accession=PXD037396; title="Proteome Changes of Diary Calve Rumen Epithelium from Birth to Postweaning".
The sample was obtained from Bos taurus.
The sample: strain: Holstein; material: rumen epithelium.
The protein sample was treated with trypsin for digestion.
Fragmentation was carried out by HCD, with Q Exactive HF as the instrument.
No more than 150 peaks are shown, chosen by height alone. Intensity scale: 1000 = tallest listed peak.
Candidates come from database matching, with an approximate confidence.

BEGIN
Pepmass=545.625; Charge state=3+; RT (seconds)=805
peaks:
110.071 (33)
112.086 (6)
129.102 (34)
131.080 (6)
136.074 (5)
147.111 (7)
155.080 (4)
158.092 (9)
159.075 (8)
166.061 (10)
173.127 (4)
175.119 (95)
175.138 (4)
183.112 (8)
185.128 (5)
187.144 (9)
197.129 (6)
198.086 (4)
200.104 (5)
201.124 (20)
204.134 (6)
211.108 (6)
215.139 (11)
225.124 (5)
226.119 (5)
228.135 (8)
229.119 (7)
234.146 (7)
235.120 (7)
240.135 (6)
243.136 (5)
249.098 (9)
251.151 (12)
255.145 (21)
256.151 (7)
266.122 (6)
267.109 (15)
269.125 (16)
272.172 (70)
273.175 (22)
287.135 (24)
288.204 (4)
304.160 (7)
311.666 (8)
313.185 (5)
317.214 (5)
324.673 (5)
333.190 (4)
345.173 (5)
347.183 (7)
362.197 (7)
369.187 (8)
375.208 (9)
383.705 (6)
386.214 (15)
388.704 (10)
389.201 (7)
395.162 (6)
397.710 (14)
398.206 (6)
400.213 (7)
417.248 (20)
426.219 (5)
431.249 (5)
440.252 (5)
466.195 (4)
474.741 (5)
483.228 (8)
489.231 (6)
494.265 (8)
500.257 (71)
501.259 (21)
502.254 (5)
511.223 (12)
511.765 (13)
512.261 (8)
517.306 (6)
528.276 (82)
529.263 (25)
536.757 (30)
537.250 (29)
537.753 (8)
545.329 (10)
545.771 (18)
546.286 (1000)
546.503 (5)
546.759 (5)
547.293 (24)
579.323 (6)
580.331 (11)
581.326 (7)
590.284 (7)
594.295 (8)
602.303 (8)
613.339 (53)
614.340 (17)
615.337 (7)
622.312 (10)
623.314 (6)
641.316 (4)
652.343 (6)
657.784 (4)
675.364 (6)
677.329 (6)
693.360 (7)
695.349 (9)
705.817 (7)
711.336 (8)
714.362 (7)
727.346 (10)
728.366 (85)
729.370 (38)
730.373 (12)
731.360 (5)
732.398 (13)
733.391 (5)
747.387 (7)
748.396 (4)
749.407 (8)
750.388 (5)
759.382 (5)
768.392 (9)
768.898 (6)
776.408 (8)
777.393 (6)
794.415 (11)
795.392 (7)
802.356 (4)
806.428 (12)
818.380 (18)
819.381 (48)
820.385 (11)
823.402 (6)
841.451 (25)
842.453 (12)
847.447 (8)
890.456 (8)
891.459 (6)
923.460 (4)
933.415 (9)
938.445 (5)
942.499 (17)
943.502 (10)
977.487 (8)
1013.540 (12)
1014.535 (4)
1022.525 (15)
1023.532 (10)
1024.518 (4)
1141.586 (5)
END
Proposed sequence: VKEHQATLDINNPR
Chance of being right: 99%
Runners-up: n/a
Mods: none; Calculated mass: 1633.8536 Da; Matched intensity: 33%; Bond coverage: 11 of 13; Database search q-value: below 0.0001; Order taken from the database: K2-H4
Interpreted peaks: 175.119 -> y1, 728.366 -> y6, 500.257 -> y4, 272.172 -> y2, 613.339 -> y5, 729.370 -> y6 M+1, 110.071 -> H immonium, 841.451 -> y7, 273.175 -> y2 M+1, 501.259 -> y4 M+1, 255.145 -> y2-NH3, 201.124 -> int. LD-CO, 614.340 -> y5 M+1, 942.499 -> y8, 1022.525 -> b9, 386.214 -> y3, 267.109 -> int. EH, 397.710 -> b7++, 511.765 -> b9++, 842.453 -> y7 M+1, 730.373 -> y6 M+2, 1013.540 -> y9, 794.415 -> b7, 215.139 -> int. TL, 388.704 -> b7-H2O++, 943.502 -> y8 M+1, 1023.532 -> b9 M+1, 158.092 -> y1-NH3, 695.349 -> y12-H2O++, 768.392 -> y13++, 187.144 -> int. TL-CO, 249.098 -> int. EH-H2O, 369.187 -> y3-NH3, 776.408 -> b7-H2O, 483.228 -> y4-NH3, 311.666 -> b5++, 711.336 -> y6-NH3, 228.135 -> int. IN, 494.265 -> b4, 347.183 -> b6++, 229.119 -> int. LD, 256.151 -> y2-NH3 M+1, 693.360 -> b6, 266.122 -> int. HQ, 768.898 -> y13++ M+1, 112.086 -> R-NH3 immonium, 197.129 -> int. TL-H2O, 777.393 -> b7-NH3, 675.364 -> b6-H2O, 1141.586 -> y10, 200.104 -> int. QA, 1014.535 -> y9 M+1